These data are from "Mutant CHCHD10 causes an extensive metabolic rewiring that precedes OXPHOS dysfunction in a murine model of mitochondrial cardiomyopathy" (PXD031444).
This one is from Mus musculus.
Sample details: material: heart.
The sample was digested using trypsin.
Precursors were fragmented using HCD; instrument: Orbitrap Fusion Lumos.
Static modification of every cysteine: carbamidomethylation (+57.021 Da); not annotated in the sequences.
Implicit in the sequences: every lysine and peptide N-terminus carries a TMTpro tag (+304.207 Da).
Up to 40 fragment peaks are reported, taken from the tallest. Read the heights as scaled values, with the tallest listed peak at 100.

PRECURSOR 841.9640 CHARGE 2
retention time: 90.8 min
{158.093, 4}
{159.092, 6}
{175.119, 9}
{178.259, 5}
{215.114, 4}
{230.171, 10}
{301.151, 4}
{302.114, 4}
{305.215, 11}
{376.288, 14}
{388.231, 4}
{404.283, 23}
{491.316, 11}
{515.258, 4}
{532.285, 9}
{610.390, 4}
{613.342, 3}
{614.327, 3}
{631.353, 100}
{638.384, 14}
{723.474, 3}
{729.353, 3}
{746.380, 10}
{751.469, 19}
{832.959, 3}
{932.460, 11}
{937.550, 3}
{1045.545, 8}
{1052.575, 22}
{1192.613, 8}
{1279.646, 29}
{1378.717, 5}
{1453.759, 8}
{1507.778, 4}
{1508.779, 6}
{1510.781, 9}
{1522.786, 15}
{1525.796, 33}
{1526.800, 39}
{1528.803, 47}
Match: VSFLWDVGSGVGR
Estimated confidence: very strong
Modifications: only the fixed ones | Calculated monoisotopic mass: 1681.9112 Da | Mass error: +1.3 ppm | Share of listed intensity explained: 66% | Backbone bonds with an ion: 9 of 12 | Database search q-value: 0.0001 | Residues whose order the peaks leave open: G8-S9, G10-G12
Annotated peaks: y_1-NH3 at 158.09, imm. W at 159.09, y_1 at 175.12, y_2-NH3 at 215.11, int VGSG at 301.15, int WD at 302.11, cleaved tag at 305.22, a_1 at 376.29, y_4 at 388.23, b_1 at 404.28, b_2 at 491.32, y_6-NH3 at 515.26, y_6 at 532.29, a_3 at 610.39, y_7-H2O at 613.34, y_7-NH3 at 614.33, y_7 at 631.35, b_3 at 638.38, a_4 at 723.47, y_8-NH3 at 729.35, y_8 at 746.38, b_4 at 751.47, precursor-H2O++ at 832.96, y_9 at 932.46, b_5 at 937.55, y_10 at 1045.55, b_6 at 1052.58, y_11 at 1192.61, y_12 at 1279.65